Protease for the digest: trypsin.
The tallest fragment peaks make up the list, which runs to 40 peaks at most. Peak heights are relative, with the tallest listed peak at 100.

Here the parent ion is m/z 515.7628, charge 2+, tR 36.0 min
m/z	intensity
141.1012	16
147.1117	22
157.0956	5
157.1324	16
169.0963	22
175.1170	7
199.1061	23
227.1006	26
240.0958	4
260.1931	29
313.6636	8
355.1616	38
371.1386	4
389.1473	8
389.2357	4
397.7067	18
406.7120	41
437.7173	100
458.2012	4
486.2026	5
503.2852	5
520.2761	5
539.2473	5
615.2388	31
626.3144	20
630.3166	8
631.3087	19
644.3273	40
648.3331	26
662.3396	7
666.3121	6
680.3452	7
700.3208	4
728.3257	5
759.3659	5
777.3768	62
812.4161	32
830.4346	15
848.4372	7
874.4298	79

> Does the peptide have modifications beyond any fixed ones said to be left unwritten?
Modifications to report: none.

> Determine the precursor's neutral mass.
Using (m/z − 1.00728) × 2, the mass is 1029.511 Da.

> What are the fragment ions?
147.1117 (y1+ +K) | 260.1931 (y2+ +I) | 389.2357 (y3+ +E) | 520.2761 (y4+ +M) | 648.3331 (y5+ +Q) | 777.3768 (y6+ +E) | 874.4298 (y7+ +P) | 437.7173 (y7++) | 157.0956 (b2+ +GV) | 630.3166 (y5-H2O+) | 631.3087 (y5-NH3+) | 759.3659 (y6-H2O+) | 199.1061 (int PE-CO) | 227.1006 (int PE) | 355.1616 (int PEQ) | 371.1386 (int EQM-H2O) | 389.1473 (int EQM) | 615.2388 (int PEQME) | 728.3257 (int PEQMEI)

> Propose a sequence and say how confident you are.
GVPEQMEIK (90%)